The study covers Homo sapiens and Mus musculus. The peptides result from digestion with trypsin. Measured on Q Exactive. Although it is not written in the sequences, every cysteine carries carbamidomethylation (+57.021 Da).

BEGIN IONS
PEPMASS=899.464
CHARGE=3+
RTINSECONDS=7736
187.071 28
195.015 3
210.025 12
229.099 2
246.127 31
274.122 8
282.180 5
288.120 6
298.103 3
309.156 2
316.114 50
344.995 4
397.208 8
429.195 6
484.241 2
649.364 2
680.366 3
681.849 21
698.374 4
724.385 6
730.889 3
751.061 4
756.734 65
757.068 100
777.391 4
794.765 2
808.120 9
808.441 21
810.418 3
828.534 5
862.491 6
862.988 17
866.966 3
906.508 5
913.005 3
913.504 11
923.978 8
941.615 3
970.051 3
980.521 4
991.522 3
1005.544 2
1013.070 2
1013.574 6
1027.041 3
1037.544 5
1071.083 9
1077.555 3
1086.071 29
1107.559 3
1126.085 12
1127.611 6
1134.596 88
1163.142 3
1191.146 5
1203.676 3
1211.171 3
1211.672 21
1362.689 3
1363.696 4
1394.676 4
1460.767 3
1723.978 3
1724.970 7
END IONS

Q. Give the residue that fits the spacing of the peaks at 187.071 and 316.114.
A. The distance between the peaks is 129.043, which fits the residue mass of glutamate (E), 129.043.

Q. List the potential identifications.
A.
* (+42.01)-SGELPPNINIKEPRWDQSTFIGR (prob. 0.99)

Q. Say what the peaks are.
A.
ion	m/z
b2	187.07
a3	288.12
b3-H2O	298.10
internal-PPN	309.16
b3	316.11
internal-GELP	397.21
b4	429.20
internal-PPNINI	649.36
y6	680.37
y11++	681.85
y13++	810.42
y14++	866.97
y15++	923.98
y16++	980.52
y17++	1037.54
b10	1077.56
y18++	1086.07
y19-NH3++	1126.09
y19++	1134.60
y20++	1191.15
y11	1362.69
y11 iso1	1363.70

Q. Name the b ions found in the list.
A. b2, b3, b4 and b10.

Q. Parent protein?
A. Sideroflexin-1 (SFXN1, Q9H9B4, Homo sapiens), residues 2 to 24.

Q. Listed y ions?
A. y6, y11, y13, y14, y15, y16, y17, y18, y19 and y20.

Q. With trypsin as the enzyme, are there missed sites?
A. Missed cleavages: 2; C-terminal to K11 and R14.